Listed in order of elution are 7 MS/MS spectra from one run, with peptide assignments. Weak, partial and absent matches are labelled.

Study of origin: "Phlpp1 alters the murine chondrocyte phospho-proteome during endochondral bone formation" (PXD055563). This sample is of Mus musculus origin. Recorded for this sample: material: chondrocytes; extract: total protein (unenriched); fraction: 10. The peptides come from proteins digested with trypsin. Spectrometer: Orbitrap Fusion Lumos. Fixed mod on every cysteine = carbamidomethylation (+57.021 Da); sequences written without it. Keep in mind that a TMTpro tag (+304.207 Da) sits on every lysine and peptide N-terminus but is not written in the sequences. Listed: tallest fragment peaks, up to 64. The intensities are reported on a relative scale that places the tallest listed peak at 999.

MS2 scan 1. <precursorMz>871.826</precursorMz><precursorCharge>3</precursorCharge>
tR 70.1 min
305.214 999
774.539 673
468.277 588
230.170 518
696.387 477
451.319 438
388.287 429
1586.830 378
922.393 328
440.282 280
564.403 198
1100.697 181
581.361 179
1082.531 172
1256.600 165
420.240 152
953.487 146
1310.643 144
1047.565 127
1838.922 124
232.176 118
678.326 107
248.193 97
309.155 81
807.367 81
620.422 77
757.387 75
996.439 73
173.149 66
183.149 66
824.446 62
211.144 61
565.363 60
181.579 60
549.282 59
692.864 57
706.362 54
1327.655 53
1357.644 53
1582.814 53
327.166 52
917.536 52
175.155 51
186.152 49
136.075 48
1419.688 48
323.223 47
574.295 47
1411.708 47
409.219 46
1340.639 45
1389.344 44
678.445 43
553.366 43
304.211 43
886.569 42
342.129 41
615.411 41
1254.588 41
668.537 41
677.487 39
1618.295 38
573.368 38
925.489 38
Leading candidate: DEEEDGKTPTQPLLK with an M+1 precursor - very high
Theoretical neutral mass: 2611.4526 Da | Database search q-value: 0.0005 | Protein: Solute carrier family 12 member 2 (Slc12a2, P55012) | Residues: 970-984 | Taxon: Mus musculus | Precursor neutral mass: 2612.456 Da (M+1 peak)
Peak labels: 305.214 whole tag; 774.539 y4; 451.319 y1; 922.393 b5; 564.403 y2; 1100.697 y7; 420.240 b1; 1838.922 b11; 678.326 b3; 309.155 int(PTQ-H2O); 807.367 b4; 549.282 b2; 706.362 b7(2+); 327.166 int(PTQ); 1411.708 b7; 677.487 y3

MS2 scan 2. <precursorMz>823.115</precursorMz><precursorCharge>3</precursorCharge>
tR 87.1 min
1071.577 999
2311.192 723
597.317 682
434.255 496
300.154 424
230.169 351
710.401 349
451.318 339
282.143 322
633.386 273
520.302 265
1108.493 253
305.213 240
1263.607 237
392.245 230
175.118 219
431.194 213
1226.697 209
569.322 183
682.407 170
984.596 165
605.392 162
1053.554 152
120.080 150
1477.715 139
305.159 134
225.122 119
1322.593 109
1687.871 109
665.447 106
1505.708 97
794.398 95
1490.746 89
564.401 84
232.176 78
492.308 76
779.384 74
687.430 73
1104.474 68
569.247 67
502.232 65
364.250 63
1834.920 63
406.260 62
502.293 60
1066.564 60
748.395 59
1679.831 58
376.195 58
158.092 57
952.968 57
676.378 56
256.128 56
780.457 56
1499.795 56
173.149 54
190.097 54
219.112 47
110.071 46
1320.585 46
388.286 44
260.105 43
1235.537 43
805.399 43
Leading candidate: SQIFSTASDNQPTVTIK with a sodium ion in place of a proton (+21.982 Da) (unlocalised) - high
Protein: Endoplasmic reticulum chaperone BiP (Hspa5, P20029) | Residues: 449-465 | Taxon: Mus musculus | Precursor neutral mass: 2466.323 Da
Peak labels: 451.318 y1; 633.386 b3; 520.302 b2; 305.213 whole tag; 1263.607 b9; 392.245 b1; 605.392 a3; 120.080 immonium F; 1477.715 a11; 1687.871 y13; 665.447 y3; 1505.708 b11; 564.401 y2; 492.308 a2; 364.250 a1; 502.293 b2-H2O; 780.457 b4; 1499.795 y11

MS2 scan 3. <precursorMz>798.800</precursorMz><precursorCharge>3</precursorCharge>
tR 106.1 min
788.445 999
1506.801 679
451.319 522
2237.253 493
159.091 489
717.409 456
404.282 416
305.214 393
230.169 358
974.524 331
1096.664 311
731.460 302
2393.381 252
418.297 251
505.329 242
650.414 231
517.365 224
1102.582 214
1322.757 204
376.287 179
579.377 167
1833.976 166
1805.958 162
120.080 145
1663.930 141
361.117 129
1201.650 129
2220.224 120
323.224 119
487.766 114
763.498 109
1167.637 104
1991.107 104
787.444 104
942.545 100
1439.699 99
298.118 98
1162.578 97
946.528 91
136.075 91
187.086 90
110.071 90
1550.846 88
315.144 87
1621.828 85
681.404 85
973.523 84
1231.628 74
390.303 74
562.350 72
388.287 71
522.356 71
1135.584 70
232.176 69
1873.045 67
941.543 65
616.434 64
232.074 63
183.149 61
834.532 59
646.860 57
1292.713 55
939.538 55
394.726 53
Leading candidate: VLVDINNPEPLIQTAK with a sodium ion in place of a proton (+21.982 Da); the site is not settled - high
Protein: T-complex protein 1 subunit epsilon (Cct5, P80316) | Residues: 155-170 | Taxon: Mus musculus | Precursor neutral mass: 2393.378 Da
Peak labels: 451.319 y1; 404.282 b1; 305.214 whole tag; 731.460 b4; 505.329 y2-NH3; 517.365 b2; 1322.757 y9; 376.287 a1; 1663.930 y12; 1991.107 y15; 1550.846 y11; 522.356 y2; 1873.045 b14; 616.434 b3

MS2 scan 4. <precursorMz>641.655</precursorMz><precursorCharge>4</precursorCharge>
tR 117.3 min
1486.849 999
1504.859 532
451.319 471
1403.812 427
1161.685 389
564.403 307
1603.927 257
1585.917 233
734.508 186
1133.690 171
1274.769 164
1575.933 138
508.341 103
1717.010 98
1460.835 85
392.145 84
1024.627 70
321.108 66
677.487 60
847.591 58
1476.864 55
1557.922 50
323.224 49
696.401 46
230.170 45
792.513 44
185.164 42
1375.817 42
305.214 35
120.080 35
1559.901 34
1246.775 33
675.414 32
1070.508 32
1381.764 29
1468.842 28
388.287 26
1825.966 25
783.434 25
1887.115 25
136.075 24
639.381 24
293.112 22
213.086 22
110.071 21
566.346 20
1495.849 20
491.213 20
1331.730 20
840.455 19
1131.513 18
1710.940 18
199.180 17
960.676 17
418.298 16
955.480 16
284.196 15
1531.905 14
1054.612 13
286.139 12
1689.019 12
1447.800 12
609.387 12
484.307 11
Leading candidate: ILIDSIQRAGDNILAVLK with an M+3 precursor - moderate
Precursor neutral mass: 2562.591 Da (M+3 peak)
Peak labels: 1486.849 b11; 451.319 y1; 564.403 y2; 734.508 y4; 847.591 y5; 305.214 whole tag; 1246.775 y9; 1468.842 b11-H2O; 960.676 y6; 418.298 b1; 284.196 int(LAV)

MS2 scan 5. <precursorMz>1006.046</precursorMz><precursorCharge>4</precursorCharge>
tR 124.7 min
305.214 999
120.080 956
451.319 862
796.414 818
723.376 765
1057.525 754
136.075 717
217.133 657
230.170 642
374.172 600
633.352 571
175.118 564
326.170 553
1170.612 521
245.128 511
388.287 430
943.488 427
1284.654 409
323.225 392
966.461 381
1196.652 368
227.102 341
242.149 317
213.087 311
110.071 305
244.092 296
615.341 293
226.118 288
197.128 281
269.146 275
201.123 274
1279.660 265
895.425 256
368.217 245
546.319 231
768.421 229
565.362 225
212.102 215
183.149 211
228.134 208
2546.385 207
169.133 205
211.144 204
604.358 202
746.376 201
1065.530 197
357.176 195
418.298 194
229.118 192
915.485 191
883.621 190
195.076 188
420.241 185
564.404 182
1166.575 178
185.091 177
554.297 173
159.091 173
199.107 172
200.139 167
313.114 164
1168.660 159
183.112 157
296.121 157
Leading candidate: PGSSYFNLNPFEVLQIDPEVTDEEIKK - high
Theoretical neutral mass: 4020.1554 Da | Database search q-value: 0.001 | Protein: DnaJ homolog subfamily C member 8 (Dnajc8, Q6NZB0) | Residues: 49-75 | Taxon: Mus musculus | Precursor neutral mass: 4020.155 Da
Peak labels: 305.214 whole tag; 120.080 immonium F; 451.319 y1; 796.414 b5; 1057.525 b7; 136.075 immonium Y; 374.172 int(PFE); 633.352 b4; 326.170 int(IDP); 1170.612 b8; 943.488 b6; 1284.654 b9; 615.341 b4-H2O; 546.319 b3; 768.421 a5; 357.176 int(QID); 915.485 a6; 883.621 y2

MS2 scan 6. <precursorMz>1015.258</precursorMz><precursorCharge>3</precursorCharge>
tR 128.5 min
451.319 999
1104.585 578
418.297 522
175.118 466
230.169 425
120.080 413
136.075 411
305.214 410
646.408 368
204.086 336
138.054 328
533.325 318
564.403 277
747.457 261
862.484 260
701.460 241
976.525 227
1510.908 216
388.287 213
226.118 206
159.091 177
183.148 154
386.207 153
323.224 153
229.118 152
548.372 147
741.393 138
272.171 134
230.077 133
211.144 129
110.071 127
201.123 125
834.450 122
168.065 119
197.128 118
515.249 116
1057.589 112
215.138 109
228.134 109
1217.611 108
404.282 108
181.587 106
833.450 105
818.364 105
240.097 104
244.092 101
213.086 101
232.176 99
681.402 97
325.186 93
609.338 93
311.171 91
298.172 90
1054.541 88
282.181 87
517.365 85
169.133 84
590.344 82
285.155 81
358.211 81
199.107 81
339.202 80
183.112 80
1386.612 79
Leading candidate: LDLTDNQLTTLPLAGLGGLMHLK with an M+1 precursor - very high
Theoretical neutral mass: 3041.7444 Da | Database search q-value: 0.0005 | Protein: Leucine-rich repeat-containing G-protein coupled receptor 6 (Lgr6, Q3UVD5) | Residues: 427-449 | Taxon: Mus musculus | Precursor neutral mass: 3042.752 Da (M+1 peak)
Peak labels: 451.319 y1; 1104.585 b7; 418.297 b1; 305.214 whole tag; 646.408 b3; 533.325 b2; 564.403 y2; 747.457 b4; 862.484 b5; 701.460 y3; 976.525 b6; 1510.908 y12; 110.071 immonium H; 228.134 int(GLG); 282.181 int(PLA); 285.155 int(GLGG); 339.202 int(PLAG)

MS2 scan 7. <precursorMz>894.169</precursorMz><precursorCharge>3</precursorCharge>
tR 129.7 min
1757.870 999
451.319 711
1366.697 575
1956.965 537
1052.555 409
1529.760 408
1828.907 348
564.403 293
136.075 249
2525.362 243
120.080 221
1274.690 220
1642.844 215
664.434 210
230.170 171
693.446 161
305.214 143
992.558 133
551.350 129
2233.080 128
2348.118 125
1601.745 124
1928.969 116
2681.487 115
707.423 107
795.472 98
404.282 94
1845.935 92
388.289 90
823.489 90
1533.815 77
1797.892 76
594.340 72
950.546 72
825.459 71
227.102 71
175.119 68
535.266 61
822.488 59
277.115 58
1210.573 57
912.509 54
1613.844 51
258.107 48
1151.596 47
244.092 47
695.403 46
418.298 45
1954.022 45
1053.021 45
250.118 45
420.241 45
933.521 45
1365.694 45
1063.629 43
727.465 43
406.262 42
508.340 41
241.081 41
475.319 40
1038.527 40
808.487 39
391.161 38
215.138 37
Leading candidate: TSTILGDITSIPELADYIK and a sodium ion in place of a proton (+21.982 Da), position not fixed by the fragments - low
Precursor neutral mass: 2679.485 Da
Peak labels: 451.319 y1; 564.403 y2; 136.075 immonium Y; 1274.690 y8; 305.214 whole tag; 992.558 b7; 707.423 b4; 594.340 b3; 1954.022 b16; 727.465 y3; 406.262 b1